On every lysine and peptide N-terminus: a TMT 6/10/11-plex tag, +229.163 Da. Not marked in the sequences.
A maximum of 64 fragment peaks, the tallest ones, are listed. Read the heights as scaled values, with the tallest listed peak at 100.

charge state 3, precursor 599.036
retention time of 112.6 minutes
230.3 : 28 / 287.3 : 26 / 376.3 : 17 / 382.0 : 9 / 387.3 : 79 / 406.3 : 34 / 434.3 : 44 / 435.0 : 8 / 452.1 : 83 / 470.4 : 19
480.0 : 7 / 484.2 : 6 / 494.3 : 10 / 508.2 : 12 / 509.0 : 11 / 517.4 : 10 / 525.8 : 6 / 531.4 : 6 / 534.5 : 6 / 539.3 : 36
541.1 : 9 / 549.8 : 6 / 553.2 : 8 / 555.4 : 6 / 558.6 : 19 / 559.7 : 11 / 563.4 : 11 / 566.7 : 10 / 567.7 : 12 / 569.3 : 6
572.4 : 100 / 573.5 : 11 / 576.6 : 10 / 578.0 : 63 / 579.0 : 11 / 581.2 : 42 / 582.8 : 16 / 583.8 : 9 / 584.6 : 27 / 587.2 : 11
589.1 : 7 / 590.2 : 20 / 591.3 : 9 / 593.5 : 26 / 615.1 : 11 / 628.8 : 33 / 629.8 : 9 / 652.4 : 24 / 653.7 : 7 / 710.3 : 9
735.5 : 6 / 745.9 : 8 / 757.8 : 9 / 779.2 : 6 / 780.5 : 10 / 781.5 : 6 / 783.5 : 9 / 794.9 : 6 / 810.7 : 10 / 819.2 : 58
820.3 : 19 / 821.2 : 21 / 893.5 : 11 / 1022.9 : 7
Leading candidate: KADEIQIYK, near certain
PTMs: only the fixed ones
Monoisotopic mass: 1794.0860 Da
Backbone bonds with an ion: 8 of 8
Order not shown by the fragments: none
Assigned peaks:
376.3  y1
387.3  b3^2+
452.1  b4^2+
508.2  b5^2+
539.3  y2
563.4  b6-H2O^2+
569.3  y7^2+
572.4  b6^2+
587.2  b1
628.8  b7^2+
652.4  y3
710.3  b8^2+
780.5  y4
781.5  y4 isotope
893.5  y5

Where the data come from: The peptides result from digestion with trypsin. Mass spectrometer Orbitrap Fusion Lumos, fragmentation CID. Fragment m/z values are accurate only to about 0.5.